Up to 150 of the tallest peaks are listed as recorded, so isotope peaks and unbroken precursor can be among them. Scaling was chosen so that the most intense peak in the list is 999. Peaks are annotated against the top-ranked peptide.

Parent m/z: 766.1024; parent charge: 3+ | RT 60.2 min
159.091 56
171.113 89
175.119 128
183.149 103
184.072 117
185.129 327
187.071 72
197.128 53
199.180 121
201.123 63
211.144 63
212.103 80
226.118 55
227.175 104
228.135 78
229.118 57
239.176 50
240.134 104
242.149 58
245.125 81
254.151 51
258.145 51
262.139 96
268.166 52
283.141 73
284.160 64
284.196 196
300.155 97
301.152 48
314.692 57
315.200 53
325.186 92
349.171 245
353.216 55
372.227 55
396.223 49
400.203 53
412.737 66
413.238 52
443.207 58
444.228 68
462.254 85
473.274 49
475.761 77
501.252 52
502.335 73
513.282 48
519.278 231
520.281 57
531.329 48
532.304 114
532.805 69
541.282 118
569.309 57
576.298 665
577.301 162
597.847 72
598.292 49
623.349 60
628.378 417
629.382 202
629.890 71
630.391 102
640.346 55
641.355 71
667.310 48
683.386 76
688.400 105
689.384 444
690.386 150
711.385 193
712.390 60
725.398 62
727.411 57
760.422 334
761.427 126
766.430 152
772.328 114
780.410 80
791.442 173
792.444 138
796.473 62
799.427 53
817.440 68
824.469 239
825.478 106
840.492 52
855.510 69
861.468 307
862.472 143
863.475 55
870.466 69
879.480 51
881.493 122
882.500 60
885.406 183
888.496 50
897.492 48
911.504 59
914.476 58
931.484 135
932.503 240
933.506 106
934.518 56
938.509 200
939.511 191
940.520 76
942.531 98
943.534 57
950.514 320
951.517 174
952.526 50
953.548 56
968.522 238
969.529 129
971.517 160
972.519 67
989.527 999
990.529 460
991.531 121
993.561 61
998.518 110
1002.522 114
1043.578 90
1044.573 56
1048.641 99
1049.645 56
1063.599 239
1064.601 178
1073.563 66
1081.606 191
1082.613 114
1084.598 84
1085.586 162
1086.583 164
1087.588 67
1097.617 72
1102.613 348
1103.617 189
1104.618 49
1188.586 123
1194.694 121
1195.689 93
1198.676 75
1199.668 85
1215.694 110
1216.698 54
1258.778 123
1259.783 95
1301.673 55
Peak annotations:
* 989.527 = y11+
* 576.298 = y6+
* 990.529 = y11+ isotope
* 689.384 = y7+
* 1102.613 = y12+
* 760.422 = y8+
* 185.129 = b2+
* 950.514 = b10-H2O+
* 861.468 = y9+
* 349.171 = y3+
* 932.503 = y10+
* 1063.599 = b11-H2O+
* 824.469 = b8+
* 968.522 = b10+
* 519.278 = y5+
* 284.196 = b3+
* 711.385 = b7+
* 1081.606 = b11+
* 1103.617 = y12+ isotope
* 1064.601 = b11-H2O+ isotope
* 951.517 = b10-H2O+ isotope
* 1086.583 = y12-NH3+ isotope
* 577.301 = y6+ isotope
* 1085.586 = y12-NH3+
* 971.517 = y11-H2O+
* 690.386 = y7+ isotope
* 862.472 = y9+ isotope
* 969.529 = b10+ isotope
* 761.427 = y8+ isotope
* 881.493 = b9+
* 1194.694 = b12+
* 199.180 = internal-LL-CO
* 991.531 = y11+ 2nd isotope
* 1082.613 = b11+ isotope
* 1215.694 = y13+
* 825.478 = b8+ isotope
* 933.506 = y10+ isotope
* 240.134 = internal-LGS-H2O
* 227.175 = internal-LL
* 183.149 = internal-PL-CO
* 262.139 = y2+
* 1195.689 = b12+ isotope
* 171.113 = internal-LG
* 462.254 = y4+
* 1084.598 = y12-H2O+
* 228.135 = internal-LGG
* 1198.676 = y13-NH3+
* 444.228 = b4+
* 1087.588 = y12-NH3+ 2nd isotope
* 972.519 = y11-H2O+ isotope
* 201.123 = internal-SI
* 211.144 = internal-PL
* 796.473 = a8+
* 712.390 = b7+ isotope
* 882.500 = b9+ isotope
* 242.149 = internal-LGA
* 520.281 = y5+ isotope
* 934.518 = y10+ 2nd isotope
* 863.475 = y9+ 2nd isotope
* 1216.698 = y13+ isotope
* 501.252 = b5+
* 268.166 = internal-GPL
* 258.145 = internal-LGS
* 952.526 = b10-H2O+ 2nd isotope
* 1104.618 = y12+ 2nd isotope
* 301.152 = internal-GATA
Proposed sequence: ALVC[+57.0215]GPLLGSIILGATALGGLSDK (0.99)
Mods: carbamidomethylation on C4 | Monoisotopic mass: 2295.2872 Da | Mass error: -0.8 ppm | Share of listed intensity explained: 60% | Backbone bonds with an ion: 20 of 23 | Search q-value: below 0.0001 | Organism: Frankia alni | Measured neutral mass: 2295.285 Da | Order not fixed by the main ion series: A1-L2, P6-L7, D23-K24

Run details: Sample source (organism): Frankia alni ACN14a. Experimental condition: strain: ACN14a. The protease here was trypsin. The experiment used Q Exactive as its mass spectrometer.